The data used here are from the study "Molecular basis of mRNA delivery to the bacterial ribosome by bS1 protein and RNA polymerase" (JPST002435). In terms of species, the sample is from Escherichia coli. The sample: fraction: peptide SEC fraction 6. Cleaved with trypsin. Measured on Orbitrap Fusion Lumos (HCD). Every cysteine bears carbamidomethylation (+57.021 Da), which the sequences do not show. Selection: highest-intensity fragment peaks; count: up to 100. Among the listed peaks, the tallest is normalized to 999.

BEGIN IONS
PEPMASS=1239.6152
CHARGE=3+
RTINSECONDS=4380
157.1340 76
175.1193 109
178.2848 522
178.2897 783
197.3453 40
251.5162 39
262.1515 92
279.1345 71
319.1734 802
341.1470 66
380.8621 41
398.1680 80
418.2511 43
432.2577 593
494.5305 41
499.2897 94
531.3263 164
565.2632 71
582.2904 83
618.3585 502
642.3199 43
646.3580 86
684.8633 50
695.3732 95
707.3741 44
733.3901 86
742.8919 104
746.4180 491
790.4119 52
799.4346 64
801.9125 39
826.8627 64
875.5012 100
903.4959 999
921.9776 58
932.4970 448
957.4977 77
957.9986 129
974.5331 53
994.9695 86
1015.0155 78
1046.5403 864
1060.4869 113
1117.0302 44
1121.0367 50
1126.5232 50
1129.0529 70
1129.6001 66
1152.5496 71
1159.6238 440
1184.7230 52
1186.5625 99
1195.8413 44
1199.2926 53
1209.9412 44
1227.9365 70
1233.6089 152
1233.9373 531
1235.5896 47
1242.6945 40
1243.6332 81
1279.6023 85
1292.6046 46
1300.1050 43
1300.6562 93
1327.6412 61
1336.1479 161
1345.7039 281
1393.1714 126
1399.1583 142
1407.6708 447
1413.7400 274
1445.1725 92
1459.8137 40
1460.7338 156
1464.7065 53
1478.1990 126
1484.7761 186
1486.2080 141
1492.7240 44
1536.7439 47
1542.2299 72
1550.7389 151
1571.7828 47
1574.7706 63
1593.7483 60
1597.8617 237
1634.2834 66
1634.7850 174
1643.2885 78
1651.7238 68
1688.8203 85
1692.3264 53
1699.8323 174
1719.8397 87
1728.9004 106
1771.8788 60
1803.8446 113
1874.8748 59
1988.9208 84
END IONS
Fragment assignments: 175.12 [y1], 262.15 [y2], 319.17 [y3], 341.15 [internal PEN], 398.17 [internal PENG], 432.26 [y4], 499.29 [b5], 531.33 [y5], 582.29 [internal PENGIA], 618.36 [y6], 642.32 [b13-NH3(2+)], 646.36 [b6], 707.37 [b14(2+)], 733.39 [b7], 742.89 [b15(2+)], 746.42 [y7], 790.41 [b8], 799.43 [b16(2+)], 875.50 [a9], 903.50 [b9], 921.98 [b18(2+)], 932.50 [y8], 957.50 [b19(2+)], 958.00 [b19(2+) 13C], 994.97 [y17(2+)], 1015.02 [b20(2+)], 1046.54 [y9], 1060.49 [y18(2+)], 1117.03 [y19(2+)], 1129.05 [b22(2+)], 1129.60 [b11], 1152.55 [y20(2+)], 1159.62 [y10], 1186.56 [b23(2+)], 1233.61 [p-H2O(3+)], 1233.94 [p-NH3(3+)], 1243.63 [b12], 1279.60 [b24(2+)], 1300.66 [b13], 1327.64 [b25-NH3(2+)], 1336.15 [b25(2+)], 1345.70 [y11], 1393.17 [b26(2+)], 1399.16 [y25-NH3(2+)], 1407.67 [y25(2+)], 1413.74 [b14], 1460.73 [y12], 1484.78 [b15], 1486.21 [b27(2+)], 1492.72 [y27(2+)], 1574.77 [y13], 1593.75 [b29(2+)], 1597.86 [b16], 1634.28 [b30-H2O(2+)], 1634.79 [b30-NH3(2+)], 1643.29 [b30(2+)], 1688.82 [y14], 1699.83 [b31(2+)], 1719.84 [b32-NH3(2+)], 1728.90 [b17], 1803.84 [y15], 1874.87 [y16], 1988.92 [y17]
Candidates, best first:
1) AKGEIFSGLPENGIAIMNADNNDWLNWQSVIGSR - 0.99
Precursor error: +5.0 ppm; Matched intensity: 78%; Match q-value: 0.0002; From protein: UDP-N-acetylmuramoyl-tripeptide--D-alanyl-D-alanine ligase (murF, P11880); Residues: 201-234; Observed mass: 3715.824 Da; Residues whose order the peaks leave open: A1-I5, P10-E11